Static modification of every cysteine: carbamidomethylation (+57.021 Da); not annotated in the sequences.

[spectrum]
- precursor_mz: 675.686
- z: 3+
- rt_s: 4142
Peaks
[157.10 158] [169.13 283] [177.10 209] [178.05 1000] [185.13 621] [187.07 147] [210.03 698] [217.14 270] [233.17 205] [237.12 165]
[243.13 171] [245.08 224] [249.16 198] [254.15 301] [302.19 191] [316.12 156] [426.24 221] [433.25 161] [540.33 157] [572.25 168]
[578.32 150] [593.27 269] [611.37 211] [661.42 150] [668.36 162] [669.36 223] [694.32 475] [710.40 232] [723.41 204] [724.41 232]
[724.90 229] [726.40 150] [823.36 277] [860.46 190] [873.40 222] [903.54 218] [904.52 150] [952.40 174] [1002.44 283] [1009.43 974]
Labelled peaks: y8 at 1009.43, y1 at 185.13, y5 at 694.32, int. VPG at 254.15, y6 at 823.36, y4 at 593.27, int. PGVTA at 426.24, b9 at 903.54, y7 at 952.40, y3 at 433.25, int. GEE at 316.12
Match: K[Label:13C(6)15N(2)]VPGVTAIELGEETCTFR[Label:13C(6)15N(4)] - confident
Chemical formula: C75[13C]12H143N17[15N]6O29S; Bonds covered: 8 of 17; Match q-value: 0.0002; Organism: Homo sapiens; Precursor neutral mass: 2024.036 Da

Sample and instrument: Sample source (organism): Homo sapiens. Sample conditions: strain: HEK293; material: cells; extract: streptavidin pulldown; silac mix: light naive cells vs heavy SBP-tagged eIF4A1-expressing cells. Digest: trypsin. Instrument for these spectra: Q Exactive.